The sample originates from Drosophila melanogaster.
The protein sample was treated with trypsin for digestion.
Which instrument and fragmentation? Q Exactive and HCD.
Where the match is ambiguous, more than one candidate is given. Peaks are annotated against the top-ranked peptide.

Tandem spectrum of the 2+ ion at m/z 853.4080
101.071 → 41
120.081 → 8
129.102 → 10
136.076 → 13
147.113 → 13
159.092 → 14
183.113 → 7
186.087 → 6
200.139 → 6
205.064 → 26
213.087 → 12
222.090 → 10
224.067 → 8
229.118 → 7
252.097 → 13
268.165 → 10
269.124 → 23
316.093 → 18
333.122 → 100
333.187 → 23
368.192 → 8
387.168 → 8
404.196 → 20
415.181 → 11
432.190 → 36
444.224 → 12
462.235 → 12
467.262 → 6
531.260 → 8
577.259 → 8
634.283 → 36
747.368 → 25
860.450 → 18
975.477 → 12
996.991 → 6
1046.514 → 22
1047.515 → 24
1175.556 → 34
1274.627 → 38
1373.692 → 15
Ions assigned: y1 +K at 147.113; y3 +EW at 462.235; y4 +D at 577.259; y5 +G at 634.283; y6 +L at 747.368; y7 +I at 860.450; y8 +D at 975.477; y9 +A at 1046.514; y10 +E at 1175.556; y11 +V at 1274.627; y12 +V at 1373.692; b2 +M[+15.9949]G at 205.064; b3 +Q at 333.122; b4 +V at 432.190; b5 +V at 531.260; y1-18 at 129.102; y3-18 at 444.224; b3-64 at 269.124; b3-17 at 316.093; b4-64 at 368.192; b5-64 at 467.262; a4 at 404.196; internal GQ at 186.087; internal VE at 229.118; internal VEAD at 415.181; Imm-Q at 101.071; Imm-W at 159.092; y9 M+1 at 1047.515
Leading candidate: M[+15.9949]GQVVEADILGDEWK, near certain, 99%
Modifications: oxidation on M1
Elemental formula: C74H116N18O26S
Calculated mass: 1704.8029 Da
Error: -0.8 ppm
Cleavages seen: 12 of 14
Precursor neutral mass: 1704.801 Da
Order not fixed by the main ion series: M1-G2, E13-W14